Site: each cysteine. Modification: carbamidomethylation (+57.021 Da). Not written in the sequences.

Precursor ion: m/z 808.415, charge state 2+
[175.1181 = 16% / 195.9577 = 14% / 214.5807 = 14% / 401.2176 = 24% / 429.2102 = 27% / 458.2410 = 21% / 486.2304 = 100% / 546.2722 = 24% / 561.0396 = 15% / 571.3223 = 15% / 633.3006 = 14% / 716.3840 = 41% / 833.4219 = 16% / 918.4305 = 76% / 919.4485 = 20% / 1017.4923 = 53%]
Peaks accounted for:
y1+: 175.1181
y4+: 546.2722
y6+: 716.3840
y8+: 918.4305
y9+: 1017.4923
b4+: 429.2102
b5+: 486.2304
a4+: 401.2176
Sequences that fit:
- [-17.0265]-QGIFGLVSDAVNAWR	very strong, 99%
PTMs: cyclisation to pyroglutamate on the N-terminus; Monoisotopic mass: 1614.8154 Da; Share of listed intensity explained: 74%; Bonds covered: 7 of 14; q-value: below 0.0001; Source protein: Isocitrate lyase 2 (icl2, Q8VJU4); Residues: 326-340; Protein's organism: Mycobacterium tuberculosis; Observed mass: 1614.815 Da; Order taken from the database: Q1-F4, S8-D9, A10-V11, N12-W14

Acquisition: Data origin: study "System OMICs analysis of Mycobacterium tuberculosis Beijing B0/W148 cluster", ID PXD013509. Origin (species): Mycobacterium tuberculosis. The sample: material: cells; medium: Middlebrook 7H9 with OADC; extract: whole-cell lysate, in-gel trypsin digest. Proteins were cut into peptides with trypsin. For these measurements the instrument was Q Exactive.